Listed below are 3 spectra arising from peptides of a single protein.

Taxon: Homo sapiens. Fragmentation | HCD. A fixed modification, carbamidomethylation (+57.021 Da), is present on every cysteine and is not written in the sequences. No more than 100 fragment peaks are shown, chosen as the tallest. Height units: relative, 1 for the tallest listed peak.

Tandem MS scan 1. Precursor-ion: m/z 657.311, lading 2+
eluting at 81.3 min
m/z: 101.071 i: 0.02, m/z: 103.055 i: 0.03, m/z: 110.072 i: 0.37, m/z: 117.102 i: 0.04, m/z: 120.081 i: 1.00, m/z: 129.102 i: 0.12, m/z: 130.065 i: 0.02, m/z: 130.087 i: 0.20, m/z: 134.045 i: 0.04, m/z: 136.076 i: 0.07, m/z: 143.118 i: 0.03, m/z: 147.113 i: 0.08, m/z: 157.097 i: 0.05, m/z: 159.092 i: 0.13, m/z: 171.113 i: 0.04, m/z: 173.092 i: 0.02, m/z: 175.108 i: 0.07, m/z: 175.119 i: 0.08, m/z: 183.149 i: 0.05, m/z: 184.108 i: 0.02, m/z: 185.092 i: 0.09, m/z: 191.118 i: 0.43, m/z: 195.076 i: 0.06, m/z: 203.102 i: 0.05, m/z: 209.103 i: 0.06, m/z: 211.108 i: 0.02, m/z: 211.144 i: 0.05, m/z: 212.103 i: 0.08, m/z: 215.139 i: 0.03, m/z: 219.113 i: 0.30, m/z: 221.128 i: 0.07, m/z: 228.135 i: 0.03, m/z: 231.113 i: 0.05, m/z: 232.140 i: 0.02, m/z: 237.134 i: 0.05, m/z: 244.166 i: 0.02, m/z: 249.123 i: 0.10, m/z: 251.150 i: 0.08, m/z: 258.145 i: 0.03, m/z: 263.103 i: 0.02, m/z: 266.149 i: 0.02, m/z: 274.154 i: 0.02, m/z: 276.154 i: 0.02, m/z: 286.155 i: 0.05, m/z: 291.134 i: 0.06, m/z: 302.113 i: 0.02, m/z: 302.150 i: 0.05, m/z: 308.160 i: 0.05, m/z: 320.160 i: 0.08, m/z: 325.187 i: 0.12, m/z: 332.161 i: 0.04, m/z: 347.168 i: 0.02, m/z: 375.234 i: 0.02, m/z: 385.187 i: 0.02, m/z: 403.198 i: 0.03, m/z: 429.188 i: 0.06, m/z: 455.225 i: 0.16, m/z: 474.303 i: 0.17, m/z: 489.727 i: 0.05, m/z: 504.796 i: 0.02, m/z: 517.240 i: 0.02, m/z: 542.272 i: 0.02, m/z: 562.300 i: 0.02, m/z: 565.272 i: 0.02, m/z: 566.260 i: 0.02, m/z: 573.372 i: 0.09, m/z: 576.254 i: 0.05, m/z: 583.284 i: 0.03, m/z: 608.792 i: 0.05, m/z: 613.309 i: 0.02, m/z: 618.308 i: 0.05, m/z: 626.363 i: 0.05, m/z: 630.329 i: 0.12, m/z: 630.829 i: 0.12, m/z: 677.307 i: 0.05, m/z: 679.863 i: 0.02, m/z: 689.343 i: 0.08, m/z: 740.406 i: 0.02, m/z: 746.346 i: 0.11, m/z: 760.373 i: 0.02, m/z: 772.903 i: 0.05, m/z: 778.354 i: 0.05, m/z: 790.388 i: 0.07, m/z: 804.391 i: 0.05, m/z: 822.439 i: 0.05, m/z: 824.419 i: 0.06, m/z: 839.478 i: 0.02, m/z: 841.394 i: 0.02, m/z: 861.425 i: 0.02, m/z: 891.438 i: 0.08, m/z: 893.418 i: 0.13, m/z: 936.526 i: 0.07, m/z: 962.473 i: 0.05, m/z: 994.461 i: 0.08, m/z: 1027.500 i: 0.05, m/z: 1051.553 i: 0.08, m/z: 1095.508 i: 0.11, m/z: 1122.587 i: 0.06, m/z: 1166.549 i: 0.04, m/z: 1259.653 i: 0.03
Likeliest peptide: FATTFYQHLAD (99%)
Assignments: 101.071: imm(Q), 110.072: imm(H), 120.081: imm(F), 134.045: y1, 136.076: imm(Y), 173.092: int(AT), 175.108: int(TT-CO), 185.092: int(TT-H2O), 191.118: a2, 203.102: int(TT), 219.113: b2, 221.128: int(TF-CO), 231.113: int(TF-H2O), 249.123: int(TF), 251.150: int(HL), 302.150: b3-H2O, 320.160: b3, 403.198: b4-H2O, 429.188: int(YQH), 455.225: y4, 489.727: b8-H2O++, 542.272: int(YQHL), 565.272: y5-H2O, 566.260: y5-NH3, 576.254: int(FYQH), 583.284: y5, 746.346: y6, 841.394: b7-H2O, 893.418: y7, 994.461: y8, 1095.508: y9, 1166.549: y10

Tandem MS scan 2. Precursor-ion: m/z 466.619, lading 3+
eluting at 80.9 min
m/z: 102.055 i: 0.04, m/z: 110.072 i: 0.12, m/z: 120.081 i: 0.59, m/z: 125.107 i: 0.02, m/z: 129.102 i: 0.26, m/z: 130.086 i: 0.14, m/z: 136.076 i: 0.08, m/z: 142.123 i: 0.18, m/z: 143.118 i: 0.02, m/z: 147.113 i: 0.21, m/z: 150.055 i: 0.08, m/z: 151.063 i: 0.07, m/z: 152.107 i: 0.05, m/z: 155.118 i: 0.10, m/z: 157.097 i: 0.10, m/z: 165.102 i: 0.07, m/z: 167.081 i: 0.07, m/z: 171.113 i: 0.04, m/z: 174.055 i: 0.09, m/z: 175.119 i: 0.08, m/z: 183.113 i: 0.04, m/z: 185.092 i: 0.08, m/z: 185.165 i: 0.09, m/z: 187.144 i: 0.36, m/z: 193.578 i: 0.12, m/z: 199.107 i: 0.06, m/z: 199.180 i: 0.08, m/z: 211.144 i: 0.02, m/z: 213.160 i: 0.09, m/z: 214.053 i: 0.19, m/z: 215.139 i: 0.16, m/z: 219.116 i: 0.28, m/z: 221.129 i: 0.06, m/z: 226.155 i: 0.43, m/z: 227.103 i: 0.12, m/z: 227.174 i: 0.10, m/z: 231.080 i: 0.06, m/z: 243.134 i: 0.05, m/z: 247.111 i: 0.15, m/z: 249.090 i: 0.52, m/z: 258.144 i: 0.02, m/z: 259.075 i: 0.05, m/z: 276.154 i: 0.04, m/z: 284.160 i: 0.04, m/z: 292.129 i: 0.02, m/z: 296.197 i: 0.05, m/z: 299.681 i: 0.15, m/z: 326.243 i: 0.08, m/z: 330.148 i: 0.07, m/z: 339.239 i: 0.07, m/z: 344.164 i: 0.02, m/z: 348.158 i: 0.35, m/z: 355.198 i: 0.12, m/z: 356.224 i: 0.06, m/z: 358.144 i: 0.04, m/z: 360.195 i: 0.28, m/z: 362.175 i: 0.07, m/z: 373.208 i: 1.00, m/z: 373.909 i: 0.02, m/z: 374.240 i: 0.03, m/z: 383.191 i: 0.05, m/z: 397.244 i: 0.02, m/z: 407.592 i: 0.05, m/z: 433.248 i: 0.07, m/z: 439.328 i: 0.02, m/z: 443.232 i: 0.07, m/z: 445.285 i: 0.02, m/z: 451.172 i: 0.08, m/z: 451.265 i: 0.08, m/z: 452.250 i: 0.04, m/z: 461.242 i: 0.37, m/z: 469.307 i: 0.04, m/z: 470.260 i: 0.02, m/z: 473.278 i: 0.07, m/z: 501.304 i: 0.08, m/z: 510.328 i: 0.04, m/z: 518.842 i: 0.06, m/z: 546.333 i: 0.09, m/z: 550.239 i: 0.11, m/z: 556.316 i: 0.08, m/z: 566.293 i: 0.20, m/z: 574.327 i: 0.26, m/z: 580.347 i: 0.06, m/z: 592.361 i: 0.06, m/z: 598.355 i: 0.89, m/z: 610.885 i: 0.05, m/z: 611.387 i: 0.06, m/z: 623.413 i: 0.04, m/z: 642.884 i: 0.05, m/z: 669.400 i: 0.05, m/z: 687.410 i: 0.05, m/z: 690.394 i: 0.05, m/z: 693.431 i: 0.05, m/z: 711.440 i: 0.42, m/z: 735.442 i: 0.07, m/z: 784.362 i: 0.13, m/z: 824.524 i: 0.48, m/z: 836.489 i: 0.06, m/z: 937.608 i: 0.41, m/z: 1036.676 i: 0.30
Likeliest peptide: ITM[Oxidation]VLILPKPEK (99%)
Assignments: 102.055: imm(E), 129.102: y1-H2O, 130.086: y1-NH3, 147.113: y1, 185.165: int(VL-CO), 187.144: a2, 199.107: int(PE-CO), 199.180: int(LI-CO), 211.144: int(LP), 213.160: int(VL), 215.139: b2, 219.116: int(M[Oxidation]V-CO), 226.155: int(PK), 227.103: int(PE), 227.174: int(LI), 231.080: int(TM[Oxidation]-H2O), 247.111: int(M[Oxidation]V), 249.090: int(TM[Oxidation]), 258.144: y2-H2O, 276.154: y2, 299.681: y5++, 326.243: int(VLI), 330.148: int(TM[Oxidation]V-H2O), 339.239: int(LPK), 344.164: b3-H2O, 348.158: int(TM[Oxidation]V), 355.198: y3-H2O, 356.224: y6++, 360.195: int(M[Oxidation]VL), 362.175: b3, 373.208: y3, 397.244: b4-CH4SO, 433.248: a4, 439.328: int(VLIL), 443.232: b4-H2O, 445.285: parent-CH4SO+++, 452.250: int(PKPE), 461.242: b4, 469.307: y8++, 473.278: int(M[Oxidation]VLI), 501.304: y4, 510.328: y9-NH3++, 518.842: y9++, 546.333: a5, 556.316: b5-H2O, 574.327: b5, 580.347: y5-H2O, 592.361: y10++, 598.355: y5, 610.885: y11-CH4SO++, 611.387: y11-CH4SO++ iso1, 623.413: b6-CH4SO, 642.884: y11++, 669.400: b6-H2O, 687.410: b6, 693.431: y6-H2O, 711.440: y6, 824.524: y7, 937.608: y8, 1036.676: y9

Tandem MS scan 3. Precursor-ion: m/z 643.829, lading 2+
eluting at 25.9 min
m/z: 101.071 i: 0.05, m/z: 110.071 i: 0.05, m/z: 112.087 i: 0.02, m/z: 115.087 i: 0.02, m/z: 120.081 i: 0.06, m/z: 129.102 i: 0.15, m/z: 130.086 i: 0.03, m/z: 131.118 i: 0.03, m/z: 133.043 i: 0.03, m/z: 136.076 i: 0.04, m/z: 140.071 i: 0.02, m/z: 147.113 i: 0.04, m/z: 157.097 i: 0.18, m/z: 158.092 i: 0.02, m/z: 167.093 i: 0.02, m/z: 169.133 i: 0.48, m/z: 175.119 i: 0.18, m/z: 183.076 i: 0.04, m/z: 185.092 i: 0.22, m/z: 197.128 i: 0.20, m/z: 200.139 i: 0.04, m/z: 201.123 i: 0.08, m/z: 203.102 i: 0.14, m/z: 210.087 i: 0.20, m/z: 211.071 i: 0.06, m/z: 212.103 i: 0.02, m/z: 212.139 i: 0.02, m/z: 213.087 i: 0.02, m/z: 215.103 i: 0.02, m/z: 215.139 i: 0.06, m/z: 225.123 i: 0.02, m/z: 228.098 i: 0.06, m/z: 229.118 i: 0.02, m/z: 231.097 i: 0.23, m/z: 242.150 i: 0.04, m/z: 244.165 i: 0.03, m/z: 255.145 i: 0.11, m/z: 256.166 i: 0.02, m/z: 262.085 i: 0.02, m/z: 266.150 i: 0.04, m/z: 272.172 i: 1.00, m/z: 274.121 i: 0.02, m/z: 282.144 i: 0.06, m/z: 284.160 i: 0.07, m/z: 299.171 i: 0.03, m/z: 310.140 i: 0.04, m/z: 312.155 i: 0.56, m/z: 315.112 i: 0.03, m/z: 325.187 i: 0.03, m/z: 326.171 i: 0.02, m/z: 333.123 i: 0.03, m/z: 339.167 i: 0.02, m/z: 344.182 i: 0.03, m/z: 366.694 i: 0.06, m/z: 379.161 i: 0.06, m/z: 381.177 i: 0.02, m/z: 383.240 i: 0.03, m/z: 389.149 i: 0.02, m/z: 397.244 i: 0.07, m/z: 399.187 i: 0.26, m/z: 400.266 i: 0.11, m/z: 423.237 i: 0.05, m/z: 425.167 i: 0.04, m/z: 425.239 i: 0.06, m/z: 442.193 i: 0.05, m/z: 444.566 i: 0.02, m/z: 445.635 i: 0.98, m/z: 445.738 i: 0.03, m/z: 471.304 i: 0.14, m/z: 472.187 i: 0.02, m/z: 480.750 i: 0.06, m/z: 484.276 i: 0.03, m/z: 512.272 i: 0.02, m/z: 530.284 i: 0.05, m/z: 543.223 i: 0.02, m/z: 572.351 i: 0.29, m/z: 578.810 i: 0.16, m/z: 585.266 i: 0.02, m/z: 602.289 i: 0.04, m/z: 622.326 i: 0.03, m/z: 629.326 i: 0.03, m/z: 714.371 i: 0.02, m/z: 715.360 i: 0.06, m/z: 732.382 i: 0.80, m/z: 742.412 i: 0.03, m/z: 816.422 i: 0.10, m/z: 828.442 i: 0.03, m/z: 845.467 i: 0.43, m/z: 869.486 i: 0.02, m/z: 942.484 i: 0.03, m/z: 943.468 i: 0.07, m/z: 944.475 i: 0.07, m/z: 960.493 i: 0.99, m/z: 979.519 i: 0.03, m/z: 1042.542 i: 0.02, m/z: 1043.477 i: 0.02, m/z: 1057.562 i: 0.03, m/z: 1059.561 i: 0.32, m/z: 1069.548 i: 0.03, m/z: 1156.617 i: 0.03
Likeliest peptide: [Carbamyl]-SPVDICTAKPR (99%)
Assignments: 112.087: imm(R-NH3), 133.043: imm(C(cam)), 158.092: y1-NH3, 169.133: int(PV-CO), 175.119: y1, 197.128: int(PV), 200.139: int(AK), 201.123: int(DI-CO), 210.087: b2-H2O, 215.103: int(VD), 228.098: b2, 229.118: int(DI), 255.145: y2-NH3, 262.085: int(CT), 272.172: y2, 274.121: int(IC), 299.171: a3, 312.155: int(PVD), 315.112: int(CTA-H2O), 333.123: int(CTA), 366.694: y6++, 383.240: y3-NH3, 389.149: int(DIC), 400.266: y3, 423.237: y7++, 425.239: int(PVDI), 442.193: b4, 471.304: y4, 480.750: y8++, 530.284: y9++, 572.351: y5, 578.810: y10++, 585.266: int(PVDIC), 714.371: y6-H2O, 715.360: y6-NH3, 732.382: y6, 828.442: y7-NH3, 845.467: y7, 942.484: y8-H2O, 943.468: y8-NH3, 944.475: y8-NH3 iso1, 960.493: y8, 1042.542: y9-NH3, 1059.561: y9, 1156.617: y10

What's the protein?
Antithrombin-III (SERPINC1, P01008).

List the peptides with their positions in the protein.
SPVDICTAKPR (35-45), FATTFYQHLAD (90-100), ITMVLILPKPEK (311-322).

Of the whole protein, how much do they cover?
covered=34; length=464 residues; coverage=7%